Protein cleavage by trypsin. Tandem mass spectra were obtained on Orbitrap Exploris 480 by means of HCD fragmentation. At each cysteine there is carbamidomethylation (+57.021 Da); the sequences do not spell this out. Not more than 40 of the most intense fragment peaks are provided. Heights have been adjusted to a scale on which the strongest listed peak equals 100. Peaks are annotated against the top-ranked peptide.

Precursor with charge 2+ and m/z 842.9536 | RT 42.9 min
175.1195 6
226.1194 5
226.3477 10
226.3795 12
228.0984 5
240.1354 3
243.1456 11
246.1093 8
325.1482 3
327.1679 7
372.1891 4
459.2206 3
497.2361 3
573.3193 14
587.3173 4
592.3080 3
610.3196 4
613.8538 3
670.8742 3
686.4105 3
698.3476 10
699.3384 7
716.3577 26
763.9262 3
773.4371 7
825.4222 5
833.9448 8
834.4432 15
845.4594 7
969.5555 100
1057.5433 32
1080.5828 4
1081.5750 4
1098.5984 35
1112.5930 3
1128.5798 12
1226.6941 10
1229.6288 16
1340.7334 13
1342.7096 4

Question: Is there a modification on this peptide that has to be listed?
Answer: No, none.

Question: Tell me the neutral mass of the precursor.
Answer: 1683.893 Da, found by subtracting 1.00728 from the m/z and multiplying the difference by 2.

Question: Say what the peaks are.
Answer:
175.1195,y1
573.3193,y5
686.4105,y6
773.4371,y7
969.5555,y9
1098.5984,y10
1226.6941,y11
613.8538,y11 2+
1340.7334,y12
670.8742,y12 2+
763.9262,y14 2+
246.1093,b3
459.2206,b5
587.3173,b6
716.3577,b7
1112.5930,b11
1080.5828,y10-H2O
1081.5750,y10-NH3
228.0984,b3-H2O
327.1679,b4-H2O
698.3476,b7-H2O
699.3384,b7-NH3
833.9448,precursor-H2O 2+
834.4432,precursor-NH3 2+
243.1456,NK internal
372.1891,NKE internal

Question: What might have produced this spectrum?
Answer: SASVNKEPVSLPGIMR [confident]